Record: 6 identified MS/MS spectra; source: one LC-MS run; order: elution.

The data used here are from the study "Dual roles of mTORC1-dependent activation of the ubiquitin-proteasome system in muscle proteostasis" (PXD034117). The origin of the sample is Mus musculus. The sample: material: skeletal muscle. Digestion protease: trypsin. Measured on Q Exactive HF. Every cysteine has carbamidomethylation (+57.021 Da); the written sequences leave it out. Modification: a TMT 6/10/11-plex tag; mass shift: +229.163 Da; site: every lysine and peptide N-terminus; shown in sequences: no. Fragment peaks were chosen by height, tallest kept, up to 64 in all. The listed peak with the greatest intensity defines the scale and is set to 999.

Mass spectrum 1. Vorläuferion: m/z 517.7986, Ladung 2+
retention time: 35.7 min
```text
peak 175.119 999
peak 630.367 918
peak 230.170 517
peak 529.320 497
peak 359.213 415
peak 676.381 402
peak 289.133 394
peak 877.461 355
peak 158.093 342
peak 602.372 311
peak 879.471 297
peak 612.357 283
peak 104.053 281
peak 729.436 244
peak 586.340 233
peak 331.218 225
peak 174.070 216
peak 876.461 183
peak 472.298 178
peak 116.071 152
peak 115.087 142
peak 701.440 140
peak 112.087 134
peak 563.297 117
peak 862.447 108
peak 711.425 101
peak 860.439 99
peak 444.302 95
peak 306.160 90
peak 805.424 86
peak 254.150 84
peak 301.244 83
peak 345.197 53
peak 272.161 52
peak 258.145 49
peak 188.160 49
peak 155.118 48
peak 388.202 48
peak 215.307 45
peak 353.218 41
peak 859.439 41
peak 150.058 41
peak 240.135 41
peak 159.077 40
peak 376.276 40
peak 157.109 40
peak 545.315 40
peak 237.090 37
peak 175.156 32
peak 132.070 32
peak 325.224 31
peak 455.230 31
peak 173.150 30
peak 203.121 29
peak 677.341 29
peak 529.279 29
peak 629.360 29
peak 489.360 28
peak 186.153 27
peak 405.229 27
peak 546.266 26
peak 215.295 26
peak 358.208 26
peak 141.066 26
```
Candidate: ELGTVMR
Posterior probability: 0.99
Share of listed intensity explained: 72%
Measured neutral mass: 1033.583 Da
Order not shown by the fragments: none
Identified fragments: 175.119: y1; 306.160: y2; 405.229: y3; 563.297: y5; 676.381: y6; 359.213: b1; 472.298: b2; 529.320: b3; 630.367: b4; 729.436: b5; 157.109: y1-18; 158.093: y1-17; 289.133: y2-17; 388.202: y3-17; 546.266: y5-17; 612.357: b4-18; 711.425: b5-18; 331.218: a1; 444.302: a2; 602.372: a4; 701.440: a5; 141.066: int(GT-18); 159.077: int(GT); 240.135: int(GTV-18); 254.150: int(LGT-18); 258.145: int(GTV); 272.161: int(LGT); 104.053: imm. M; 112.087: imm. R-17; 230.170: whole tag

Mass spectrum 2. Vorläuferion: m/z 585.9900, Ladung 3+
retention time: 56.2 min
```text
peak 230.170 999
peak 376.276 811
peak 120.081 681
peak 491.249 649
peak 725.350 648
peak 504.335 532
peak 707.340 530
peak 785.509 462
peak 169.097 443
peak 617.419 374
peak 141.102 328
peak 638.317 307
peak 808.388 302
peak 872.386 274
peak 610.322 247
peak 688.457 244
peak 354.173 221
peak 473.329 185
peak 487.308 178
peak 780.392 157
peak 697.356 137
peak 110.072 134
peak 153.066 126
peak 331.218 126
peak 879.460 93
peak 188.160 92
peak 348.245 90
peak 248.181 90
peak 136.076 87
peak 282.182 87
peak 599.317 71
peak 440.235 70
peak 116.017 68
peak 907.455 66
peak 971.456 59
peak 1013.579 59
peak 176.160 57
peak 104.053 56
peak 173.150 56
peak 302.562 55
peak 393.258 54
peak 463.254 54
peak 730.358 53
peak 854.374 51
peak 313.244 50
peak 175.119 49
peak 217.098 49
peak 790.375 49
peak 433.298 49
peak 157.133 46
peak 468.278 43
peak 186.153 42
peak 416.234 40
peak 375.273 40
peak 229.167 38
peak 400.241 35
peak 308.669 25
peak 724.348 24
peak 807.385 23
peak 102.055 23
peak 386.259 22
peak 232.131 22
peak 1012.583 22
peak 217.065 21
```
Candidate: TCFSM(+15.99)VPALQK
Posterior probability: 0.99
Share of listed intensity explained: 78%
Measured neutral mass: 1754.948 Da
Order not shown by the fragments: none
Identified fragments: 376.276: y1; 504.335: y2; 617.419: y3; 688.457: y4; 785.509: y5; 393.258: y5^2; 331.218: b1; 491.249: b2; 638.317: b3; 725.350: b4; 872.386: b5; 971.456: b6; 487.308: y2-17; 707.340: b4-18; 808.388: b5-64; 854.374: b5-18; 907.455: b6-64; 463.254: a2; 610.322: a3; 697.356: a4; 141.102: int(PA-28); 169.097: int(PA); 282.182: int(PAL); 104.053: imm. M; 120.081: imm. F; 230.170: whole tag

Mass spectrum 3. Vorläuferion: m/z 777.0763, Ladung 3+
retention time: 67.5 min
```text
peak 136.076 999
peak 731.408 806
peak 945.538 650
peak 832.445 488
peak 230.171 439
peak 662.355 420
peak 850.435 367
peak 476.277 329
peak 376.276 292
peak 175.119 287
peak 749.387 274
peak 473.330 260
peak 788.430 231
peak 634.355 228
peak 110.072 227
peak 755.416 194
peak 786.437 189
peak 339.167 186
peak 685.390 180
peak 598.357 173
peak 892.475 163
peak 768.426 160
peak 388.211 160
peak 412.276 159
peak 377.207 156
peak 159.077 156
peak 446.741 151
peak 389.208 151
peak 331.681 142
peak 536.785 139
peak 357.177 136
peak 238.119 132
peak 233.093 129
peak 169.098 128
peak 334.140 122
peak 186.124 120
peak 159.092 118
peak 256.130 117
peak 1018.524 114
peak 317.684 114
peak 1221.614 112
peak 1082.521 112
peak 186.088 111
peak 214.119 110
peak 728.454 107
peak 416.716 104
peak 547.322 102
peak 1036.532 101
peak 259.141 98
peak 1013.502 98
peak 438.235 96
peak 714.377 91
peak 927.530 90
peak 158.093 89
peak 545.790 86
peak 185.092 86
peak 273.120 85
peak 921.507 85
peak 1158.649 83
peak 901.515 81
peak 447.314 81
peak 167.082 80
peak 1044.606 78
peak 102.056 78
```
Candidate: M(+15.99)VWSTYSANVLTPSATVTR
Posterior probability: 0.99
Share of listed intensity explained: 66%
Measured neutral mass: 2328.207 Da
Order not shown by the fragments: S7-A8, L11-T12, A15-T18
Identified fragments: 175.119: y1; 547.322: y5; 634.355: y6; 317.684: y6^2; 731.408: y7; 945.538: y9; 1044.606: y10; 1158.649: y11; 377.207: b1; 476.277: b2; 662.355: b3; 749.387: b4; 850.435: b5; 1013.502: b6; 158.093: y1-17; 259.141: y2-17; 714.377: y7-17; 927.530: y9-18; 412.276: b2-64; 598.357: b3-64; 685.390: b4-64; 786.437: b5-64; 1036.532: b7-64; 1082.521: b7-18; 1221.614: b9-64; 159.077: int(SA); 167.082: int(PS-18); 185.092: int(PS); 186.088: int(AN); 186.124: int(NV-28); 214.119: int(NV); 238.119: int(PSA-18); 256.130: int(PSA); 273.120: int(SAN); 357.177: int(TPSA); 136.076: imm. Y; 159.092: imm. W; 230.171: whole tag

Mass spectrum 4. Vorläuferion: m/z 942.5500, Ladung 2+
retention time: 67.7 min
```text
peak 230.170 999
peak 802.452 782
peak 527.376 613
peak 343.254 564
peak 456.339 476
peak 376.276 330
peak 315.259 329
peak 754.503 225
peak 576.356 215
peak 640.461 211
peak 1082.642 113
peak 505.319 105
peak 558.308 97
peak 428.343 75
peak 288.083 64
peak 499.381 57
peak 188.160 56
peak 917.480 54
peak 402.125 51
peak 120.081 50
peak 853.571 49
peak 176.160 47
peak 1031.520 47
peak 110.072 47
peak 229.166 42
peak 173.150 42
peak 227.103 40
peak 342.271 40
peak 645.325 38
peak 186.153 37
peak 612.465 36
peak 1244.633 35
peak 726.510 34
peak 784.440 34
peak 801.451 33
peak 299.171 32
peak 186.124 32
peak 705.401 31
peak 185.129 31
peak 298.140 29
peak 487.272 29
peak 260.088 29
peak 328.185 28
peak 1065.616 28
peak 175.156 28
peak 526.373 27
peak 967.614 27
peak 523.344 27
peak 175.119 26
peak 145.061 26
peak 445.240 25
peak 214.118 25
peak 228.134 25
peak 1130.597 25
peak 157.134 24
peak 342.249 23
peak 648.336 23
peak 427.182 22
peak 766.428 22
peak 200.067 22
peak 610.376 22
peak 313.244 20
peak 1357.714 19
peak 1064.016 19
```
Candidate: IIAINVNDPEAEK
Posterior probability: 0.99
Share of listed intensity explained: 85%
Measured neutral mass: 1883.085 Da
Order not shown by the fragments: none
Identified fragments: 376.276: y1; 505.319: y2; 576.356: y3; 705.401: y4; 802.452: y5; 917.480: y6; 1031.520: y7; 1130.597: y8; 1244.633: y9; 1357.714: y10; 343.254: b1; 456.339: b2; 527.376: b3; 640.461: b4; 754.503: b5; 853.571: b6; 967.614: b7; 1082.642: b8; 784.440: y5-18; 1065.616: b8-17; 315.259: a1; 428.343: a2; 499.381: a3; 612.465: a4; 726.510: a5; 157.134: int(IA-28); 185.129: int(IA); 186.124: int(NV-28); 214.118: int(NV); 227.103: int(PE); 228.134: int(IN); 298.140: int(PEA); 299.171: int(AIN); 427.182: int(PEAE); 230.170: whole tag

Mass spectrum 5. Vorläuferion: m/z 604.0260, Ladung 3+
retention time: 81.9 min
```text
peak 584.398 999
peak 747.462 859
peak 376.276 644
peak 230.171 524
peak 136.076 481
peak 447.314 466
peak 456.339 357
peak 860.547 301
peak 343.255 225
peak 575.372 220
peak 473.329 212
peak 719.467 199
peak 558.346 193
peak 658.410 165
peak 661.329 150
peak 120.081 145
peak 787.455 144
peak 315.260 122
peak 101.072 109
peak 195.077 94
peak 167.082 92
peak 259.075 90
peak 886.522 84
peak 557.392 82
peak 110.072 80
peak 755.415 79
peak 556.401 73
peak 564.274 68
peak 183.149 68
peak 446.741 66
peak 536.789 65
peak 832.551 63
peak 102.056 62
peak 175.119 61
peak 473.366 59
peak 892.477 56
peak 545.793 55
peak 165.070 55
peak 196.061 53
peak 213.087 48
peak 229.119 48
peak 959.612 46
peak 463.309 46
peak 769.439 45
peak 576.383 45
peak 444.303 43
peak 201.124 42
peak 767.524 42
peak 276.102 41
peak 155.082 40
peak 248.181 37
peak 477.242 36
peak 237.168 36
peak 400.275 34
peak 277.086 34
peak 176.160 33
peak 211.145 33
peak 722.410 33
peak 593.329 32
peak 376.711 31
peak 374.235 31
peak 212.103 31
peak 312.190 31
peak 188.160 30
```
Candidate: IIQYIVEM(+15.99)QAK
Posterior probability: 0.99
Share of listed intensity explained: 75%
Measured neutral mass: 1809.056 Da
Order not shown by the fragments: none
Identified fragments: 376.276: y1; 447.314: y2; 575.372: y3; 722.410: y4; 343.255: b1; 456.339: b2; 584.398: b3; 747.462: b4; 860.547: b5; 959.612: b6; 558.346: y3-17; 658.410: y4-64; 787.455: y5-64; 886.522: y6-64; 315.260: a1; 556.401: a3; 719.467: a4; 832.551: a5; 201.124: int(VE-28); 229.119: int(VE); 259.075: int(EM(+15.99)-18); 276.102: int(M(+15.99)Q); 277.086: int(EM(+15.99)); 101.072: imm. Q; 102.056: imm. E; 136.076: imm. Y; 230.171: whole tag

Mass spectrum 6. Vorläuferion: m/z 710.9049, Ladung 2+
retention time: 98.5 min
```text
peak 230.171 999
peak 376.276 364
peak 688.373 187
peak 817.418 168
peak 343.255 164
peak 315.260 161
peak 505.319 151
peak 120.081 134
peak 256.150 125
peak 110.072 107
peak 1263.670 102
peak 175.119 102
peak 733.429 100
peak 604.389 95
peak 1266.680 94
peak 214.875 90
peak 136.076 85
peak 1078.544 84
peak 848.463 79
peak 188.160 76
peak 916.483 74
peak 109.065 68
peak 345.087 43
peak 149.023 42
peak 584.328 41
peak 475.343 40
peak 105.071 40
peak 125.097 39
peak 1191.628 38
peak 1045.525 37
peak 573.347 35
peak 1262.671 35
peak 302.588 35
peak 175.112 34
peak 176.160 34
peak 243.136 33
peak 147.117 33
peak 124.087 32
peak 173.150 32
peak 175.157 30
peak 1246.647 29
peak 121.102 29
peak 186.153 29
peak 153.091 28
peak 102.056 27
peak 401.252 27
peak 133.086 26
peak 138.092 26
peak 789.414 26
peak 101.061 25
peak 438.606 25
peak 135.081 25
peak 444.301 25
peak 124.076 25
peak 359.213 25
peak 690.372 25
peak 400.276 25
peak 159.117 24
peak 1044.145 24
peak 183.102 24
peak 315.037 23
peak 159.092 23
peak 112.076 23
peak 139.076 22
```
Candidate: LTEDEVEK
Posterior probability: 0.99
Share of listed intensity explained: 56%
Measured neutral mass: 1419.795 Da
Order not shown by the fragments: none
Identified fragments: 376.276: y1; 505.319: y2; 604.389: y3; 733.429: y4; 848.463: y5; 1078.544: y7; 343.255: b1; 444.301: b2; 573.347: b3; 688.373: b4; 817.418: b5; 916.483: b6; 1045.525: b7; 315.260: a1; 102.056: imm. E; 230.171: whole tag